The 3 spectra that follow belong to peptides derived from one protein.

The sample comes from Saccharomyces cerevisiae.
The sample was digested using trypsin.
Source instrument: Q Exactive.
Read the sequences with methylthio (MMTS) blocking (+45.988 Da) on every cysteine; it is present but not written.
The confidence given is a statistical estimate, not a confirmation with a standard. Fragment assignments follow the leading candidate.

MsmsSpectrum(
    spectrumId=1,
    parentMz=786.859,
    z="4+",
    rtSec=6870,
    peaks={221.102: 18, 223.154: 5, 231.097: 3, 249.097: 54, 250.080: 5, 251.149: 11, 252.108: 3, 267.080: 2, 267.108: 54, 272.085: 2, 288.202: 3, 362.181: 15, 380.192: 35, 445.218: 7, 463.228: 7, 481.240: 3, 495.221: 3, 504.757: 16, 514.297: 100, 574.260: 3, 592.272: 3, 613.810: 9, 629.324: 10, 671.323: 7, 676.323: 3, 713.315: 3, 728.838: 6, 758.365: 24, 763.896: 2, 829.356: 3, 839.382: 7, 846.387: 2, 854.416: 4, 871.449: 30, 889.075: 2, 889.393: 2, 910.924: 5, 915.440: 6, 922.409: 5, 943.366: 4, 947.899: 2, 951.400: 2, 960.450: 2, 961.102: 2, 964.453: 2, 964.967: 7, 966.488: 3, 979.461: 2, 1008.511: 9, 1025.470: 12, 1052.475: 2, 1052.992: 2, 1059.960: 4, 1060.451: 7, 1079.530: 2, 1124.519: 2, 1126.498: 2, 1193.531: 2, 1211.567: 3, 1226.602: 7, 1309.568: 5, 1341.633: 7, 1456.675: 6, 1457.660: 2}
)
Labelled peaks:
223.154 → int(HL-CO)
231.097 → int(TE)
249.097 → b2-H2O
251.149 → int(HL)
252.108 → int(HN)
267.108 → b2
362.181 → b3-H2O
380.192 → b3
463.228 → b4-H2O
481.240 → b4
495.221 → int(HIED)
504.757 → y8++
514.297 → y4
592.272 → b5-H2O
613.810 → y10++
629.324 → y5
671.323 → y11++
728.838 → y12++
758.365 → y6
839.382 → b22+++
854.416 → y7-NH3
871.449 → y7
910.924 → y15++
922.409 → y24+++
951.400 → b9-H2O
979.461 → y16++
1008.511 → y8
1052.992 → y17++
1059.960 → b19-H2O++
1060.451 → b19-NH3++
1079.530 → y9
1226.602 → y10
1341.633 → y11
1456.675 → y12
Assignment: EHLTEGGNMAFHNHLN(+0.98)DFAHIEDPLER (secure, 98%)

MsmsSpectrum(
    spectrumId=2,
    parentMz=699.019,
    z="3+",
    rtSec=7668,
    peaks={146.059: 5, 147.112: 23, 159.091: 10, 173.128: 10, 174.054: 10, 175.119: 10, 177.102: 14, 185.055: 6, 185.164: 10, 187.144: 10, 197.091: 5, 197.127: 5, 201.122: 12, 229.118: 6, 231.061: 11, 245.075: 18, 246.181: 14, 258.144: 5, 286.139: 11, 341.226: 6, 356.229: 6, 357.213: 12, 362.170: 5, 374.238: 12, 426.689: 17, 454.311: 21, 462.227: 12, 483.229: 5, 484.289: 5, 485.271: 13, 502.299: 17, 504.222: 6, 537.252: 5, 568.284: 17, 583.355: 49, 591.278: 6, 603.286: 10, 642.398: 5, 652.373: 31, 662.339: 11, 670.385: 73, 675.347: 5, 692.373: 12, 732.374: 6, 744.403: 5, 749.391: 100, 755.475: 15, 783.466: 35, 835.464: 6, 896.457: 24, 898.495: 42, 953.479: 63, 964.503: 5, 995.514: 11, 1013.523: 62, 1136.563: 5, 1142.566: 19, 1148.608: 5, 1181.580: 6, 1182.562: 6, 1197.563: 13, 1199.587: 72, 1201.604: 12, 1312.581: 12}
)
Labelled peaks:
147.112 → y1
159.091 → imm(W)
173.128 → int(SI-CO)
201.122 → int(SI)
229.118 → int(ID)
231.061 → int(DD)
245.075 → int(DE)
246.181 → y2
341.226 → b3
356.229 → y3-H2O
357.213 → y3-NH3
374.238 → y3
454.311 → b4
484.289 → y4-H2O
485.271 → y4-NH3
502.299 → y4
504.222 → int(GW(+3.99)QQ)
583.355 → b5
652.373 → b6-H2O
670.385 → b6
675.347 → y5-NH3
692.373 → y5
732.374 → y6-NH3
749.391 → y6
755.475 → a7
783.466 → b7
896.457 → y7
898.495 → b8
953.479 → y8
995.514 → b9-H2O
1013.523 → b9
1142.566 → b10
1181.580 → b11-H2O
1182.562 → b11-NH3
1197.563 → y10
1199.587 → b11
1312.581 → y11
Assignment: RLALESIDDEGFGW(+3.99)QQVK (probable, 90%)

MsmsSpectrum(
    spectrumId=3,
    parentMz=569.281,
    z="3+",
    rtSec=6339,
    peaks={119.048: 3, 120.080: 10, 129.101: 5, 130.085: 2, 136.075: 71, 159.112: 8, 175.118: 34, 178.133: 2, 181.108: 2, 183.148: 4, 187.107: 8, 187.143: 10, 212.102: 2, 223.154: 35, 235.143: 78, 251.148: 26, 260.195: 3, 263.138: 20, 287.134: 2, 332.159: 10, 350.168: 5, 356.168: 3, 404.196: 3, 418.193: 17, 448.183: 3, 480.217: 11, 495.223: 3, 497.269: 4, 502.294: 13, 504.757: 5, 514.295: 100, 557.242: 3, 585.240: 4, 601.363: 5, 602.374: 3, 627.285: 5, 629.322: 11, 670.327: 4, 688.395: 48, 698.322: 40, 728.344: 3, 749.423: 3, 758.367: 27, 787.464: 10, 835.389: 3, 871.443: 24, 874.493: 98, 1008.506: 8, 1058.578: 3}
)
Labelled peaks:
120.080 → imm(F)
175.118 → y1
223.154 → a2
251.148 → b2
287.134 → y2-NH3
356.168 → int(FAH)
418.193 → b7++
448.183 → int(NDFA)
480.217 → b4
497.269 → y4-NH3
504.757 → y8++
514.295 → y4
627.285 → b5
629.322 → y5
670.327 → a6
698.322 → b6
728.344 → y12++
758.367 → y6
871.443 → y7
1008.506 → y8
Assignment: HLNDFAHIEDPLER (secure, 99%)

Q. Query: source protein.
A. Inorganic phosphate transporter PHO84 (PHO84, P25297).

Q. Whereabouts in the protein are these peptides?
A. EHLTEGGNMAFHNHLNDFAHIEDPLER (19-45), HLNDFAHIEDPLER (32-45), RLALESIDDEGFGWQQVK (47-64).

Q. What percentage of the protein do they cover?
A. 45 out of 587 residues (8%).